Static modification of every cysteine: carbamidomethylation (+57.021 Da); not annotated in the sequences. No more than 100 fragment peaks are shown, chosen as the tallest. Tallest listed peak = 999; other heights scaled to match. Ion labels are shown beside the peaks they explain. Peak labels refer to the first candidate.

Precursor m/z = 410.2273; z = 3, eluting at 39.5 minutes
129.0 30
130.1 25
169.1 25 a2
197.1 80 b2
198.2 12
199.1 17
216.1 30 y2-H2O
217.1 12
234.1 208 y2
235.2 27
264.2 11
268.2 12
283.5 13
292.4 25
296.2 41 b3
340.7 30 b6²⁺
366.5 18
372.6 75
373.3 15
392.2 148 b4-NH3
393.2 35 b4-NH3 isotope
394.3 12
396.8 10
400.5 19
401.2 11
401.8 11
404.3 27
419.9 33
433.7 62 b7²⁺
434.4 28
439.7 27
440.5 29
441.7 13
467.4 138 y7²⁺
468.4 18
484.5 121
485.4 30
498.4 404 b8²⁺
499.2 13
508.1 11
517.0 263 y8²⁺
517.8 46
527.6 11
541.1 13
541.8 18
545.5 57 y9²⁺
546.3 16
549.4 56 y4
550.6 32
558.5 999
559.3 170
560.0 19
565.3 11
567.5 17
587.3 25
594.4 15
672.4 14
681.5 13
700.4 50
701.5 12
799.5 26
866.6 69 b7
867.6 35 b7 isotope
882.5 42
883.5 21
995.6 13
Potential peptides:
1. [Delta:H(2)C(2)]-IGVIRDWESK 0.85
2. another sequence or form 0.15
Modifications: an acetaldehyde adduct on the N-terminus
Theoretical neutral mass: 1227.6612 Da
Share of listed intensity explained: 42%
Bond coverage: 6 of 9
Protein's organism: Bacillus subtilis

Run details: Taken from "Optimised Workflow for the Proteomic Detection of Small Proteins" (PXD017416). The sample originates from Bacillus subtilis subsp. subtilis str. 168. Enzyme used for proteolysis: trypsin. The technique used to fragment the peptides was CID. MS2 resolution: low (0.5 m/z tolerance).